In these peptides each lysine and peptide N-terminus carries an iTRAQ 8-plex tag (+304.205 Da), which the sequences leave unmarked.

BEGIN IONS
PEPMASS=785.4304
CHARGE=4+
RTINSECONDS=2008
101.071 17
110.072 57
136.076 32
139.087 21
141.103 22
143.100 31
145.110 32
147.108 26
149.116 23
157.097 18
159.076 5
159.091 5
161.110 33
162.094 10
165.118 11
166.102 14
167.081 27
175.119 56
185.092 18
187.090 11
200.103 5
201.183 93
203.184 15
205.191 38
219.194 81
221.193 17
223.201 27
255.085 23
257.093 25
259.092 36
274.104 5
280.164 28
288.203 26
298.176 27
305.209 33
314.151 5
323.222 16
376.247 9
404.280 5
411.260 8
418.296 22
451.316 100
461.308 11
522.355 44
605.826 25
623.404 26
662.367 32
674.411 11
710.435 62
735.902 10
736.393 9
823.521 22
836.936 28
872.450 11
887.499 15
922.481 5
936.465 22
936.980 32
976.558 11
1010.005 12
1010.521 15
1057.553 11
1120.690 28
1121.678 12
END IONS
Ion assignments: 451.316: y1 +K, 522.355: y2 +A, 623.404: y3 +T, 710.435: y4 +S, 823.521: y5 +L, 1120.690: y8 +PSL, 461.308: b1 +R, 887.499: b6, 605.826: b9 2+ +PPE, 662.367: b10 2+ +I, 735.902: b11 2+ +F, 836.936: b13 2+ +SD, 872.450: b14 2+ +A, 936.465: b15 2+ +Q, 1010.005: b16 2+ +F, 274.104: int SDA, 280.164: int PSL-H2O, 298.176: int PSL, 411.260: int PSLL, 101.071: Imm-Q, 305.209: whole tag
Putative peptide: RGPSQGPPEIFSDAQFPSLLSTAK (near certain, 99%)
Chemical formula: C127[13C]14H224N36[15N]2O42 | Calculated mass: 3137.6971 Da | Precursor mass error: -1.5 ppm | Backbone bonds with an ion: 14 of 23 | Protein's organism: Acanthochromis polyacanthus

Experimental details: In terms of species, the sample is from Acanthochromis polyacanthus. Sample conditions: material: whole brain; time: juvenile, 5 weeks old; extract: protein, tryptic peptides, SCX fractionated; mixed channels: control and elevated CO2 (short-term, long-term, inter-generational) for sensitive and tolerant parental phenotypes. The proteins underwent trypsin digestion. Acquired on Q Exactive HF.